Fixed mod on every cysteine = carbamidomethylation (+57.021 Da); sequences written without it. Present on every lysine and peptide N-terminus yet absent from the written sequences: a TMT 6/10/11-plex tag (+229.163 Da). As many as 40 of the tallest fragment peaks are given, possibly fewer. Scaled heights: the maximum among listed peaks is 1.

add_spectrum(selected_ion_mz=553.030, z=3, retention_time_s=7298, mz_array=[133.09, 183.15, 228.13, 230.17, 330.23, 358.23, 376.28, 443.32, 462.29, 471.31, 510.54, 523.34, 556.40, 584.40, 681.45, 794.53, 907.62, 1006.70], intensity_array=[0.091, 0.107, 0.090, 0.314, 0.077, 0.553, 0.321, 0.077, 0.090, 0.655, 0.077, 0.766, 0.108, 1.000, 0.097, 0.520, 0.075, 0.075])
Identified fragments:
- 228.13: int(LN)
- 230.17: intact tag
- 330.23: a1
- 358.23: b1
- 376.28: y1
- 443.32: a2
- 471.31: b2
- 523.34: y2
- 556.40: a3
- 584.40: b3
- 681.45: b4
- 794.53: b5
- 907.62: b6
Proposed peptides:
  QILPILNIFK (prob. 0.99)
Elemental formula: C75[13C]8H139N15[15N]2O17
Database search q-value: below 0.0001
Protein match: Parkin coregulated gene protein (pacrg, A0A8M1N3B8)

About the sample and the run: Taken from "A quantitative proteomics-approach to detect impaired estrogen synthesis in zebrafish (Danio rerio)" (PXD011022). Species: Danio rerio. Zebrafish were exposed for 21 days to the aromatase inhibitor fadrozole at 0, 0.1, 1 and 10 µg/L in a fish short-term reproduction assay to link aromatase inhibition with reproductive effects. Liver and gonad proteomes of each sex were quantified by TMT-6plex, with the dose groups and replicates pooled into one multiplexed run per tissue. Sample details: material: testis; time: 21 days exposure. The proteins underwent trypsin digestion. What were the spectra measured on? Q Exactive.